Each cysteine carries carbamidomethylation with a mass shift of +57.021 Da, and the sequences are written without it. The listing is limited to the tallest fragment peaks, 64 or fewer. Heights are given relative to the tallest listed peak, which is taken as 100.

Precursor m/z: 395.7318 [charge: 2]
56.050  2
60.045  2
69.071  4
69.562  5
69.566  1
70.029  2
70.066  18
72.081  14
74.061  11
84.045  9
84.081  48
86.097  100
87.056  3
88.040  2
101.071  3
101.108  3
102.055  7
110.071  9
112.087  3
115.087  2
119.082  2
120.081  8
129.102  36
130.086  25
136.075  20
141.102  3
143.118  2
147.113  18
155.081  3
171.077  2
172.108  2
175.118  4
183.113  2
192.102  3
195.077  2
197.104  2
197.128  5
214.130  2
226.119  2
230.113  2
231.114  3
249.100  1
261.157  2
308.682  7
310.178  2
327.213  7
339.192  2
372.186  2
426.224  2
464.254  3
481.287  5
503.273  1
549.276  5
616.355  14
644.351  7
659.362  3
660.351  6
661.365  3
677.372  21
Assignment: IGRPGYK
Confidence in the match: 95%
Also possible: none found
Elemental formula: C36H59N11O9; Calculated monoisotopic mass: 789.4497 Da; Cleavages seen: 4 of 6; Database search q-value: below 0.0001; Taxon: Homo sapiens; Measured neutral mass: 789.449 Da
Matched peaks: 86.10 = immonium L/I, 84.08 = immonium K-NH3, 129.10 = y1-H2O, 130.09 = y1-NH3, 677.37 = y6, 136.08 = immonium Y, 147.11 = y1, 70.07 = immonium P, 616.36 = a6, 327.21 = b3, 644.35 = b6, 660.35 = y6-NH3, 481.29 = b5, 112.09 = immonium R-NH3, 155.08 = internal PG, 101.11 = immonium K, 464.25 = y4, 214.13 = internal GR, 310.18 = y2, 143.12 = a2, 339.19 = y6^2+

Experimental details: Species: Homo sapiens. Sample details: strain: UM-UC-3; material: cultured cells; genotype: empty vector control; health: urothelial carcinoma; medium: DMEM GlutaMAX with 10% fetal calf serum. The protease here was trypsin. MS instrument: Q Exactive | fragmentation: HCD.